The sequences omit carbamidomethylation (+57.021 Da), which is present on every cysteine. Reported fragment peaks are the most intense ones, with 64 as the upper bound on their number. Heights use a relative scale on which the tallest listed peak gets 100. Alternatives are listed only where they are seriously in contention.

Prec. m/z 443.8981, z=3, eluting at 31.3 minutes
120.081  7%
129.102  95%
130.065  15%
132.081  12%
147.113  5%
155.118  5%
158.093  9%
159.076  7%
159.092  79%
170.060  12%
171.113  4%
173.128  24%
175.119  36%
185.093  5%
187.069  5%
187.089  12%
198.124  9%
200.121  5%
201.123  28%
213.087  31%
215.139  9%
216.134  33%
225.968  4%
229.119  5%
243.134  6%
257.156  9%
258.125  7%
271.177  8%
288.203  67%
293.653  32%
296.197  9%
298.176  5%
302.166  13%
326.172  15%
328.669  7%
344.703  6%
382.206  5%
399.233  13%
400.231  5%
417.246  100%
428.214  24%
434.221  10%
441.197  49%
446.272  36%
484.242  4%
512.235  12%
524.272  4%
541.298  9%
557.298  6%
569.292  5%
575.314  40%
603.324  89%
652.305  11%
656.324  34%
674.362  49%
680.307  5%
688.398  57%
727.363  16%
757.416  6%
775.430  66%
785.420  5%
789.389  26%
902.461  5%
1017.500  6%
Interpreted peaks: 175.119 (y(1)) | 288.203 (y(2)) | 417.246 (y(3)) | 603.324 (y(4)) | 302.166 (y(4)²⁺) | 674.362 (y(5)) | 789.389 (y(6)) | 1017.500 (y(8)) | 216.134 (b(2)) | 428.214 (b(4)) | 541.298 (b(5)) | 656.324 (b(6)) | 328.669 (b(6)²⁺) | 727.363 (b(7)) | 158.093 (y(1)-NH3) | 271.177 (y(2)-NH3) | 399.233 (y(3)-H2O) | 200.121 (y(3)-H2O²⁺) | 293.653 (y(4)-NH3²⁺) | 198.124 (b(2)-H2O) | 524.272 (b(5)-NH3) | 185.093 (internal PD-CO) | 201.123 (internal DI-CO) | 213.087 (internal PD) | 215.139 (internal EL-CO) | 229.119 (internal DI) | 243.134 (internal EL) | 258.125 (internal AW) | 326.172 (internal PDI) | 441.197 (internal PDID) | 512.235 (internal PDIDA) | 159.092 (W immonium)
Candidates:
1. SKPDIDAWELR, 95%
Mods: none
Monoisotopic mass: 1328.6725 Da
Matched intensity: 62%
Bonds covered: 9 of 10
Measured neutral mass: 1328.672 Da

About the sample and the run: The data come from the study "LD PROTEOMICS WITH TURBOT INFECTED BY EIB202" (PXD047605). The sample was prepared from Scophthalmus maximus. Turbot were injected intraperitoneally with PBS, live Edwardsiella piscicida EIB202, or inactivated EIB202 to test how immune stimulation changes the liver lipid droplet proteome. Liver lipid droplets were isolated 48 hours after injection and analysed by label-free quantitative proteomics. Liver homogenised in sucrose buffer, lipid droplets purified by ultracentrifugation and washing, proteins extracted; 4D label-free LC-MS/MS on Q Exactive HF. Peptides were generated by digestion with trypsin. Precursors were fragmented using HCD; instrument: Q Exactive HF.